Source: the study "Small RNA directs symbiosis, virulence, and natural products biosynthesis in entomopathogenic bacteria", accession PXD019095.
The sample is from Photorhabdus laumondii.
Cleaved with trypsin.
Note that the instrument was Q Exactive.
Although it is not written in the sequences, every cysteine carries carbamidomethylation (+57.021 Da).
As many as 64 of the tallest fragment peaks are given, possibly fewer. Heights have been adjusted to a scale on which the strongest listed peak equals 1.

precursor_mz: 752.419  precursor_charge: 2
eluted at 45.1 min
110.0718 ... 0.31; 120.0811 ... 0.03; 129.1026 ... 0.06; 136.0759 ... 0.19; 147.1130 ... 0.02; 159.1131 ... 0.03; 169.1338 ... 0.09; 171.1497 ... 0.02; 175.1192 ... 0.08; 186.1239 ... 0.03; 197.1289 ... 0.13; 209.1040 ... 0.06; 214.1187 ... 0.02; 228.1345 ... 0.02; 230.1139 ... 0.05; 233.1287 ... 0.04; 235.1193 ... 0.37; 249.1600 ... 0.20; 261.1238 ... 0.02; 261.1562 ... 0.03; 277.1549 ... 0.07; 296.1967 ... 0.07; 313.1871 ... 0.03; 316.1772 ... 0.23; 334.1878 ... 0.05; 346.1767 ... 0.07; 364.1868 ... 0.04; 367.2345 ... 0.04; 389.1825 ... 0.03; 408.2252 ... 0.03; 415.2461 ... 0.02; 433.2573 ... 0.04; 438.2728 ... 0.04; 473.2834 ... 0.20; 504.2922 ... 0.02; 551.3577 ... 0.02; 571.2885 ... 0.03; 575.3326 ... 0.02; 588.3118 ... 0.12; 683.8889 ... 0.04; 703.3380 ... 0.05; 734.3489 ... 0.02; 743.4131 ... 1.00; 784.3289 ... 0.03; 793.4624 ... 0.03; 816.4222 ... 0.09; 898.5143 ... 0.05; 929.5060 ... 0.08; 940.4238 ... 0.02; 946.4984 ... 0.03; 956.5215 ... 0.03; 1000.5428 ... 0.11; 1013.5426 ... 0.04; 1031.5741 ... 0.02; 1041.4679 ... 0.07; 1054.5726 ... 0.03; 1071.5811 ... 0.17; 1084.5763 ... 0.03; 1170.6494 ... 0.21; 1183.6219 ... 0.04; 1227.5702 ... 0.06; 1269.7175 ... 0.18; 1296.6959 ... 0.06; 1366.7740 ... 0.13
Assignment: HPVVAALLDDGLQR 99%
PTMs: none | Chemical formula: C66H110N20O20 | Intensity explained: 72% | Backbone bonds with an ion: 11 of 13 | Protein match: Ribosomal RNA small subunit methyltransferase J (rsmJ, Q7NA24) | Protein positions: 119-132 | Precursor neutral mass: 1502.823 Da | Residues the ladder does not order: G11-Q13
Marked peaks: 110.0718 (immonium H), 169.1338 (internal PV-CO), 175.1192 (y1), 197.1289 (internal PV), 235.1193 (b2), 296.1967 (internal PVV), 316.1772 (b3-H2O), 334.1878 (b3), 367.2345 (internal PVVA), 415.2461 (b4-H2O), 433.2573 (b4), 438.2728 (internal PVVAA), 473.2834 (y4), 504.2922 (b5), 551.3577 (internal PVVAAL), 571.2885 (y5-NH3), 575.3326 (b6), 588.3118 (y5), 683.8889 (y13++), 703.3380 (y6), 743.4131 (precursor-H2O++), 816.4222 (y7), 898.5143 (b9-H2O), 929.5060 (y8), 1000.5428 (y9), 1013.5426 (b10-H2O), 1071.5811 (y10), 1170.6494 (y11), 1269.7175 (y12), 1366.7740 (y13)